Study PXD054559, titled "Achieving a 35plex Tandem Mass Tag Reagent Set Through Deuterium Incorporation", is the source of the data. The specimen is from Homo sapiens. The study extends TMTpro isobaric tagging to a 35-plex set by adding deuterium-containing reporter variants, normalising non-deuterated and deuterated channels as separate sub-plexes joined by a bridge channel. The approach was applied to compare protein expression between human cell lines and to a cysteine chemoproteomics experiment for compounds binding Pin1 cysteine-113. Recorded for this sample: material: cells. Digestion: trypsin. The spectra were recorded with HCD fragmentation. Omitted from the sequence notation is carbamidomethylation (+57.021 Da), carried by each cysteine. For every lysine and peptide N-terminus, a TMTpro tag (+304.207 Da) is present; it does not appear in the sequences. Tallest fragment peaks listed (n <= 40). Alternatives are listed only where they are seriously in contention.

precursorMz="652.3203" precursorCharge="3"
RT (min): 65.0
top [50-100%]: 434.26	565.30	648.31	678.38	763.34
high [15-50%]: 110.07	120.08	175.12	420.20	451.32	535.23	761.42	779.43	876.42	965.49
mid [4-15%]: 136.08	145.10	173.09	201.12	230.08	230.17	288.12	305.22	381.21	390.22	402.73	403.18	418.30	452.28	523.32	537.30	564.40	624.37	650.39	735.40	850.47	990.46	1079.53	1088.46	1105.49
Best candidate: EMLTADNLDIDNMR
Est. probability: 99%
Modified residues: only the fixed ones; Molecular formula: C74[13C]7H136N20[15N]2O29S2; Mass error: -3.6 ppm; Explained intensity: 80%; Bond coverage: 12 of 13; Source protein: Pseudouridylate synthase 7 homolog (PUS7, Q96PZ0); Location: 549-562; Protein's organism: Homo sapiens; Measured neutral mass: 1953.939 Da; Stretches of unproven order: N12-M13
Fragment annotation: 175.12 is y1+ | 420.20 is y3+ | 535.23 is y4+ | 648.31 is y5+ | 763.34 is y6+ | 876.42 is y7+ | 990.46 is y8+ | 1105.49 is y9+ | 434.26 is b1+ | 565.30 is b2+ | 678.38 is b3+ | 779.43 is b4+ | 850.47 is b5+ | 965.49 is b6+ | 1079.53 is b7+ | 403.18 is y3-NH3+ | 1088.46 is y9-NH3+ | 761.42 is b4-H2O+ | 537.30 is a2+ | 650.39 is a3+ | 145.10 is int TA-CO | 173.09 is int TA | 230.08 is int DN | 288.12 is int TAD | 305.22 is cleaved tag